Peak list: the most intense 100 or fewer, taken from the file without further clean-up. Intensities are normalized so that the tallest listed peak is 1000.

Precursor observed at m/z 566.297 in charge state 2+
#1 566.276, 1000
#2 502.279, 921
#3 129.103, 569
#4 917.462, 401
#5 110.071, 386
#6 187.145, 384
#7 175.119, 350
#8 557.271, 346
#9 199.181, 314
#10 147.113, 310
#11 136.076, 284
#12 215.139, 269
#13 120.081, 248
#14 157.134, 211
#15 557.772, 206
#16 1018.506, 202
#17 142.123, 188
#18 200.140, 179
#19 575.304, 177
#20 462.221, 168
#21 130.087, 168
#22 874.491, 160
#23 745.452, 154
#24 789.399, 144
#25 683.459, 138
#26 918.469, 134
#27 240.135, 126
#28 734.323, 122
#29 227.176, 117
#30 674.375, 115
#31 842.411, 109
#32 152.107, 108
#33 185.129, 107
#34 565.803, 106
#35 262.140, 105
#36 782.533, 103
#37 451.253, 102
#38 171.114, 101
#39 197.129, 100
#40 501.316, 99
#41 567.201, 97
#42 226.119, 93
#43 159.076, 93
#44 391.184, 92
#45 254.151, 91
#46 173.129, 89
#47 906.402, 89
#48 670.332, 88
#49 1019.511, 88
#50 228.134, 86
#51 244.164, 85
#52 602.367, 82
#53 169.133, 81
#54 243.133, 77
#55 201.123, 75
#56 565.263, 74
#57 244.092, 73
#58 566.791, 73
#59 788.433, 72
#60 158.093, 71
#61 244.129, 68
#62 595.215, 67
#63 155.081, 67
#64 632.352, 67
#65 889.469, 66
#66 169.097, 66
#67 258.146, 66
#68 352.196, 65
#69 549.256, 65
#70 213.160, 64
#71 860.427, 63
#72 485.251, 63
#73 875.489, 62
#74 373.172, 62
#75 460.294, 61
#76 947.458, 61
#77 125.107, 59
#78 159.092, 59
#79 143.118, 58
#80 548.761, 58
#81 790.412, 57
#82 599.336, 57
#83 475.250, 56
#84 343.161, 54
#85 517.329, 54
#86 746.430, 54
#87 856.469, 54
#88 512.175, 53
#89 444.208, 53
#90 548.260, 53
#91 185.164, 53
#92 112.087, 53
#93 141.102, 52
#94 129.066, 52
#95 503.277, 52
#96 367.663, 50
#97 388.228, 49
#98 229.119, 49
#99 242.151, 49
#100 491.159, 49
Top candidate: LTGADVLAEDK
How sure: 0.99
Alternative assignments: none
Chemical formula: C48H82N12O19
Calculated monoisotopic mass: 1130.5819 Da
Backbone bonds with an ion: 9 of 10
Observed mass: 1130.579 Da
Ion assignments: y1-H2O at 129.10; y9 at 917.46; a2 at 187.15; y1 at 147.11; b2 at 215.14; y10 at 1018.51; y5 at 575.30; y4 at 462.22; y1-NH3 at 130.09; y7 at 789.40; y9 M+1 at 918.47; y6 at 674.38; y2 at 262.14; b2-H2O at 197.13; y3 at 391.18; b3-H2O at 254.15; y10 M+1 at 1019.51; a3 at 244.16; internal GAD at 244.09; y2-H2O at 244.13; y3-H2O at 373.17; internal GADV at 343.16; y4-H2O at 444.21

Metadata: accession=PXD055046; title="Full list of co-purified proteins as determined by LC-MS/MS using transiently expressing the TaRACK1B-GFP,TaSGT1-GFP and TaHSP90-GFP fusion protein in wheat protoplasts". The biological material was derived from Triticum aestivum. Conditions of this sample: material: protoplasts; genotype: transient expression of TaSGT1-GFP; treatment: bait TaSGT1-GFP; time: 16 h after transfection; extract: immunoprecipitation eluate. Digestion enzyme: trypsin. Dissociation method: HCD.